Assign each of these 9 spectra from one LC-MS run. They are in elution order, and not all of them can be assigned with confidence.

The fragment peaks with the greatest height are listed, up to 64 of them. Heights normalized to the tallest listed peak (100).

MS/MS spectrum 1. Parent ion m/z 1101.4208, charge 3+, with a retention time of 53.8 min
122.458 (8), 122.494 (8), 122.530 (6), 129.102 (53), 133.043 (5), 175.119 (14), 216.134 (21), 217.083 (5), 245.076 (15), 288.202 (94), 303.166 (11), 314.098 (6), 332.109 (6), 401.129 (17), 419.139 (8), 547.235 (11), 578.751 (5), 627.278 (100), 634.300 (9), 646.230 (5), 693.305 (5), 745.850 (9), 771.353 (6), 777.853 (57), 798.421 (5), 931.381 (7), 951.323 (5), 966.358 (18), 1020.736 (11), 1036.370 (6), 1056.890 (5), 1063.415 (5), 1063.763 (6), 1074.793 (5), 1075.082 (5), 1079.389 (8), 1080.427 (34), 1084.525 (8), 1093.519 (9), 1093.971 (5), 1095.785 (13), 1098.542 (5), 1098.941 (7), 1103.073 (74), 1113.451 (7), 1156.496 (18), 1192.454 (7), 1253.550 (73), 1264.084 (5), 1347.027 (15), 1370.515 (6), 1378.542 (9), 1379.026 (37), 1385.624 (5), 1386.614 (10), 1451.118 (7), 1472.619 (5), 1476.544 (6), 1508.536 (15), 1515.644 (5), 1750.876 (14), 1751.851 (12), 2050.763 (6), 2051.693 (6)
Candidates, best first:
- DESSKPC(cam)C(cam)DLC(cam)M(ox)C(cam)TASMPPQC(cam)HC(cam)ADIR (prob. 60%)
- DESSKPC(cam)C(cam)DLC(cam)MC(cam)TASM(ox)PPQC(cam)HC(cam)ADIR (prob. 40%)
Positional isomers that this scan does not fully resolve.
Interpreted peaks for the first candidate: 133.043 -> immonium C(cam), 175.119 -> y1+, 216.134 -> internal-SK, 217.083 -> a2+, 245.076 -> b2+, 288.202 -> y2+, 303.166 -> internal-SSK, 314.098 -> b3-H2O+, 332.109 -> b3+, 401.129 -> b4-H2O+, 419.139 -> b4+, 547.235 -> b5+, 578.751 -> y9++, 627.278 -> y10++, 634.300 -> y5+, 646.230 -> internal-PC(cam)C(cam)DL, 771.353 -> y6+, 931.381 -> y7+, 951.323 -> b16-NH3++, 1156.496 -> y9+, 1192.454 -> b10+, 1253.550 -> y10+

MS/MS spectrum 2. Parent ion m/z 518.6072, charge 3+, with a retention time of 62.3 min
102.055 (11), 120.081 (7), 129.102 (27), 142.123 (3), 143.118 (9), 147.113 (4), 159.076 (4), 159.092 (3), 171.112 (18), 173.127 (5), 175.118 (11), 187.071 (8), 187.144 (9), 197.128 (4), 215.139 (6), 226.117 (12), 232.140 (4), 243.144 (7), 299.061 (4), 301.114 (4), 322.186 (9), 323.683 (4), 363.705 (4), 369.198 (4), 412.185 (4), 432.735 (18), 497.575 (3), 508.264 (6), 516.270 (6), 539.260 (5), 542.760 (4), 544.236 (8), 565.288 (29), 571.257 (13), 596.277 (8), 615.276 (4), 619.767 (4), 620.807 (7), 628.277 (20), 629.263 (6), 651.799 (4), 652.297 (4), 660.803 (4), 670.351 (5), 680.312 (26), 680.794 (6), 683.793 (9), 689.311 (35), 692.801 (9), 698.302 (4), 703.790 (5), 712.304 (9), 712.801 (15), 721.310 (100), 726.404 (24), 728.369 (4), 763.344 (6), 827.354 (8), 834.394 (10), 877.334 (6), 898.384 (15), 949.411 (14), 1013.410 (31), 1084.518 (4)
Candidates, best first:
- LTVGVDNEPIFHGR (prob. 90%)
Mods: none | Error: -0.0 ppm
Interpreted peaks: 102.055 -> immonium E, 120.081 -> immonium F, 175.118 -> y1+, 187.144 -> a2+, 197.128 -> b2-H2O+, 215.139 -> b2+, 232.140 -> y2+, 363.705 -> y6++, 369.198 -> y3+, 516.270 -> y4+, 542.760 -> y9++, 620.807 -> y11++, 726.404 -> y6+, 1084.518 -> y9+

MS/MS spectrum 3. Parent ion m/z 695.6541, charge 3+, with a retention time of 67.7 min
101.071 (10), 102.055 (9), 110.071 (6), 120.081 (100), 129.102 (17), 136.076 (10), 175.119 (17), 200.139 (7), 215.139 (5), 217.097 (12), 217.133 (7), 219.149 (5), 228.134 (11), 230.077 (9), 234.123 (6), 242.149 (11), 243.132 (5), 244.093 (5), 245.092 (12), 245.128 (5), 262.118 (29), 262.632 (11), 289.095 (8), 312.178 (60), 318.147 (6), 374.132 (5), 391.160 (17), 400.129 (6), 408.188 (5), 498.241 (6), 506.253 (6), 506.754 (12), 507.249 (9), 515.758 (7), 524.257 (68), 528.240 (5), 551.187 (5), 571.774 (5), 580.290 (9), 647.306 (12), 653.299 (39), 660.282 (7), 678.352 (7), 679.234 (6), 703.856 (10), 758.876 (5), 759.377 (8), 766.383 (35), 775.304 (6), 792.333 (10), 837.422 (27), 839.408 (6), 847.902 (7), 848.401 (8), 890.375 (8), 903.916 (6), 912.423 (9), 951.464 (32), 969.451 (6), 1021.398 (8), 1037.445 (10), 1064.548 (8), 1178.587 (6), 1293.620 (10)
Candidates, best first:
- FNEC(cam)QLN(deam)NLNALEPDHR (prob. 85%)
- FNEC(cam)QLNN(deam)LNALEPDHR (prob. 15%)
Positional isomers that this scan does not fully resolve.
Mods: carbamidomethylation on C4 and deamidation on N7 | Error: +1.1 ppm
Interpreted peaks for the first candidate: 101.071 -> immonium Q, 102.055 -> immonium E, 110.071 -> immonium H, 120.081 -> immonium F, 175.119 -> y1+, 200.139 -> internal-NL-CO, 215.139 -> internal-LE-CO, 228.134 -> internal-NL, 230.077 -> internal-N(deam)N, 234.123 -> a2+, 242.149 -> internal-QL, 243.132 -> internal-LE, 244.093 -> internal-NE, 245.092 -> b2-NH3+, 262.118 -> b2+, 262.632 -> y4++, 289.095 -> internal-C(cam)Q, 312.178 -> y2+, 318.147 -> y5-H2O++, 374.132 -> b3-NH3+, 391.160 -> b3+, 524.257 -> y4+, 551.187 -> b4+, 647.306 -> y11++, 653.299 -> y5+, 703.856 -> y12++, 758.876 -> y13-H2O++, 759.377 -> y13-NH3++, 766.383 -> y6+, 775.304 -> b6-NH3+, 792.333 -> b6+, 837.422 -> y7+, 847.902 -> y14++, 848.401 -> y14++ M+1, 912.423 -> y15++, 951.464 -> y8+, 1021.398 -> b8+, 1064.548 -> y9+, 1178.587 -> y10+, 1293.620 -> y11+

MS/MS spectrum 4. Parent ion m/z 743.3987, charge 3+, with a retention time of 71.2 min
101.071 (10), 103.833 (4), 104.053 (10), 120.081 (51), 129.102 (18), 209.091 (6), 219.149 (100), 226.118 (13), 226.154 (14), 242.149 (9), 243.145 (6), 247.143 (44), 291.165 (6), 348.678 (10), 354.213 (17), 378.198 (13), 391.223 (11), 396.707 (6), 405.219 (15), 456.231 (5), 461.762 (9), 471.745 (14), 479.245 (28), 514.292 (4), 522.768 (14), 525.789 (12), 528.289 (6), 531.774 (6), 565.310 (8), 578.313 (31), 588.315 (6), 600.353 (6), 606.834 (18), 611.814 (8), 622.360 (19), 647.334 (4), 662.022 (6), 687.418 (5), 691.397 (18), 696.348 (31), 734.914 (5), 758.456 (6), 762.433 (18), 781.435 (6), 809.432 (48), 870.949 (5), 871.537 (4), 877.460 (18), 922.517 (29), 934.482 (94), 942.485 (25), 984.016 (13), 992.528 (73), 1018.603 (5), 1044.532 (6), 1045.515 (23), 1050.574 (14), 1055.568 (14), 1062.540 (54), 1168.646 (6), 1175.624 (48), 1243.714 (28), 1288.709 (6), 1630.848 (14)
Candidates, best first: no confident match

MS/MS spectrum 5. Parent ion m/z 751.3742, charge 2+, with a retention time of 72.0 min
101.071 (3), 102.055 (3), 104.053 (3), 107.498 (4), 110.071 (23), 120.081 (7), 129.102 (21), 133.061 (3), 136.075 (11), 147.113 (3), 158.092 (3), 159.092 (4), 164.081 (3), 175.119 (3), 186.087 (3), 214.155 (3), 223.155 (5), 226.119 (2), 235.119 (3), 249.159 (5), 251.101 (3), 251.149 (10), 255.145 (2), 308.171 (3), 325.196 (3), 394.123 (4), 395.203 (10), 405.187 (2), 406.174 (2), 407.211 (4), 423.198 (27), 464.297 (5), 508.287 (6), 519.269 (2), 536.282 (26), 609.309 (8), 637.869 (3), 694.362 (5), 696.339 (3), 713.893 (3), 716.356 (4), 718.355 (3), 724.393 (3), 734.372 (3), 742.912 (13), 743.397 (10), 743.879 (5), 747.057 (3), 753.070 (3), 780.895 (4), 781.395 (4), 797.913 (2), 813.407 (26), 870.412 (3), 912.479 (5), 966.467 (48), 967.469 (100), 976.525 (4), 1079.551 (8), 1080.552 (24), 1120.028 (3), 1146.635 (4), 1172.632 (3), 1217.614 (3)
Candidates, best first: unknown

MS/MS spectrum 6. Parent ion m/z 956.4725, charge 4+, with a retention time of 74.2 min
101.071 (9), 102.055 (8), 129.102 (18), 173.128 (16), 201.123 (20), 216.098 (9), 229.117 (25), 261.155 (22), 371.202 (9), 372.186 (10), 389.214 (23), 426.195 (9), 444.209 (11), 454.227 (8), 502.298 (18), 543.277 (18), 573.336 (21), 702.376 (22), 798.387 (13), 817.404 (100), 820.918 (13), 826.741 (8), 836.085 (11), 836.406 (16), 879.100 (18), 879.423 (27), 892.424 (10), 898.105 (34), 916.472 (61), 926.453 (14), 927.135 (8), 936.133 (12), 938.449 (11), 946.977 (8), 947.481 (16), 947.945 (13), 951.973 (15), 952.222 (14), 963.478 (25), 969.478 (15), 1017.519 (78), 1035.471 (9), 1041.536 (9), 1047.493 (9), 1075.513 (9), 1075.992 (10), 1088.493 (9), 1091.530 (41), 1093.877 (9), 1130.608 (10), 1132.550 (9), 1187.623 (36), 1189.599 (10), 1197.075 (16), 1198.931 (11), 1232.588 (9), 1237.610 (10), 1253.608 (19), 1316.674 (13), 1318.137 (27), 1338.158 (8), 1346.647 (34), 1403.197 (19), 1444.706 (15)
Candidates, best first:
- LDSQVYGDHTSQITKEHLEPNLEGLTVDEAIQNK via the M+1 peak (prob. 99%)
Mods: none
Interpreted peaks: 101.071 -> immonium Q, 102.055 -> immonium E, 129.102 -> y1-H2O+, 201.123 -> a2+, 216.098 -> internal-SQ, 229.117 -> b2+, 261.155 -> y2+, 371.202 -> y3-H2O+, 372.186 -> y3-NH3+, 389.214 -> y3+, 426.195 -> b4-H2O+, 444.209 -> b4+, 454.227 -> internal-LEPN, 502.298 -> y4+, 543.277 -> b5+, 573.336 -> y5+, 702.376 -> y6+, 798.387 -> b21+++, 817.404 -> y7+, 820.918 -> y15++, 836.085 -> b22+++, 879.100 -> b23+++, 898.105 -> b24+++, 916.472 -> y8+, 951.973 -> precursor-NH3++++, 952.222 -> precursor-NH3++++ M+1, 969.478 -> b26+++, 1017.519 -> y9+, 1091.530 -> b19++, 1093.877 -> y29+++, 1130.608 -> y10+, 1187.623 -> y11+, 1189.599 -> y21++, 1197.075 -> b21++, 1253.608 -> b22++, 1316.674 -> y12+, 1318.137 -> b23++, 1346.647 -> b24++, 1403.197 -> b25++, 1444.706 -> b26-H2O++

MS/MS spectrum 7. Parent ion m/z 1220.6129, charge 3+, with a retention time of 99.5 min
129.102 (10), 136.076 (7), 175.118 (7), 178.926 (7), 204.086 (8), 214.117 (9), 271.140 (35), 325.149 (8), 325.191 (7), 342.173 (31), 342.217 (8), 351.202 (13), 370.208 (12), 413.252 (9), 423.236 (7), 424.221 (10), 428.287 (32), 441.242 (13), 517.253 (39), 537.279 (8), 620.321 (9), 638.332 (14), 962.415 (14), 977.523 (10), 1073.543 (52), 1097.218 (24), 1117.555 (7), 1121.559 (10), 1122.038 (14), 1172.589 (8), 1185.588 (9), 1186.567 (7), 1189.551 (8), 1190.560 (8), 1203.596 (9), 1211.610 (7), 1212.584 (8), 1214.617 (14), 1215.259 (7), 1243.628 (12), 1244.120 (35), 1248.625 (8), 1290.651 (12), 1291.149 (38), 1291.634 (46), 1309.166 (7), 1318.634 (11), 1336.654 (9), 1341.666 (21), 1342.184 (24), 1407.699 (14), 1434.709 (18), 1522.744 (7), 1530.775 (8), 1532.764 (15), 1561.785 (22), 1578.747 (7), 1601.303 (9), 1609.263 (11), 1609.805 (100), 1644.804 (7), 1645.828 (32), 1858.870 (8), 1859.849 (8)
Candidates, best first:
- VNGVAPGPVWTPIQPASKPAEMIQ(deam)NLGC(cam)EVPMNR via the M+1 peak (prob. 85%)
Mods: deamidation on Q24 and carbamidomethylation on C28
Interpreted peaks: 175.118 -> y1+, 214.117 -> b2+, 271.140 -> b3+, 325.191 -> internal-GVAP, 342.217 -> a4+, 351.202 -> internal-PGPV, 370.208 -> b4+, 413.252 -> a5+, 423.236 -> b5-H2O+, 424.221 -> b5-NH3+, 441.242 -> b5+, 517.253 -> y4+, 537.279 -> internal-PGPVW, 638.332 -> internal-PGPVWT, 962.415 -> y8+, 977.523 -> b10+, 1122.038 -> y20++, 1189.551 -> y10+, 1190.560 -> y10+ M+1, 1214.617 -> precursor-NH3+++, 1291.149 -> y23++, 1341.666 -> y24++, 1434.709 -> y25++, 1532.764 -> y27++, 1601.303 -> y29-NH3++, 1609.805 -> y29++, 1859.849 -> y16+

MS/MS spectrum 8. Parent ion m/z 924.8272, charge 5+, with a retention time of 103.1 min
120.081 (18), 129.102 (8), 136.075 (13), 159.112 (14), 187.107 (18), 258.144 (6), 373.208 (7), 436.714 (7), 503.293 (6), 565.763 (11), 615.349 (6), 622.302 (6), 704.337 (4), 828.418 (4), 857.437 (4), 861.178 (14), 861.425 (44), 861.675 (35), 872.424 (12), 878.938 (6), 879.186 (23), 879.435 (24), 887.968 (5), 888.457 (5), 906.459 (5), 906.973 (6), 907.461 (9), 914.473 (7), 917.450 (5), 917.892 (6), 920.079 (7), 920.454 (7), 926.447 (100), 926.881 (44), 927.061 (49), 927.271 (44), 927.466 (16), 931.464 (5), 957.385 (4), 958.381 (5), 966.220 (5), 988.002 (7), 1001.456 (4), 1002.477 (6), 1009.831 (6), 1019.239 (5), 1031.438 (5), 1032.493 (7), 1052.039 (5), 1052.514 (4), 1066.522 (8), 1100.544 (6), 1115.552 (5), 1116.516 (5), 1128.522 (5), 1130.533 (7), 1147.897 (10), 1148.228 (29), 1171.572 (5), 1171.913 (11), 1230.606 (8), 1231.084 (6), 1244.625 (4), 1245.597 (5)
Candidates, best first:
- RPSYTNGPQEIYIQQGN(deam)GIFGM(ox)IFPGC(cam)PSTYQEPQESQQR (prob. 20%)
- RPSYTNGPQEIYIQQGNGIFGMIFP(ox)GC(cam)PSTYQEPQESQQR via the M+1 peak (prob. 10%)
- RPSYTNGPQEIYIQQGNGIFGM(ox)IFPGC(cam)PSTYQEPQESQQR via the M+1 peak (prob. 5%)
Interpreted peaks for the first candidate: 120.081 -> immonium F, 136.075 -> immonium Y, 436.714 -> y7++, 565.763 -> b10++, 622.302 -> b11++, 872.424 -> y7+, 879.435 -> b15-H2O++, 1001.456 -> y8+, 1130.533 -> b10+

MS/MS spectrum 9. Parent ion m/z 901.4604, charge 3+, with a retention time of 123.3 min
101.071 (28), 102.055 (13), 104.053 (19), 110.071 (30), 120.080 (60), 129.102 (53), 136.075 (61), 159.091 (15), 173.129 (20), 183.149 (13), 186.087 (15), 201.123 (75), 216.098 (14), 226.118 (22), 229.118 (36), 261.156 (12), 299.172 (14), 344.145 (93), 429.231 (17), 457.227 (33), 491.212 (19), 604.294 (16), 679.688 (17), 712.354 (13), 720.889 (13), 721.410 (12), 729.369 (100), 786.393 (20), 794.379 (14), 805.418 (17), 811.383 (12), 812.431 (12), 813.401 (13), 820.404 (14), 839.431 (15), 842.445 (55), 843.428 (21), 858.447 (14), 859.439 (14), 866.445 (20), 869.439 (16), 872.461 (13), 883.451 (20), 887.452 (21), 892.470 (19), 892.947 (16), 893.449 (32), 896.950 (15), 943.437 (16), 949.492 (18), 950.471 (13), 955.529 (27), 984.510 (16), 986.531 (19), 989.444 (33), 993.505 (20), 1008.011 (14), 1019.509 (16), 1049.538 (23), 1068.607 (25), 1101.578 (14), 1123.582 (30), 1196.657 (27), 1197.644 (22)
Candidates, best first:
- DLDIFLSIVDMN(deam)EGALLLPHFNSK (prob. 75%)
Interpreted peaks: 102.055 -> immonium E, 104.053 -> immonium M, 110.071 -> immonium H, 120.080 -> immonium F, 129.102 -> y1-H2O+, 201.123 -> a2+, 229.118 -> b2+, 344.145 -> b3+, 429.231 -> a4+, 457.227 -> b4+, 604.294 -> b5+, 712.354 -> y6-NH3+, 720.889 -> y13++, 729.369 -> y6+, 786.393 -> y14++, 842.445 -> y7+, 893.449 -> y16++, 955.529 -> y8+, 984.510 -> y18-H2O++, 993.505 -> y18++, 1068.607 -> y9+, 1123.582 -> y20++, 1196.657 -> y11+

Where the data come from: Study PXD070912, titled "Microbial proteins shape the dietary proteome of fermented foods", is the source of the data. Digestion: trypsin. Measured on Orbitrap Exploris 480 (HCD).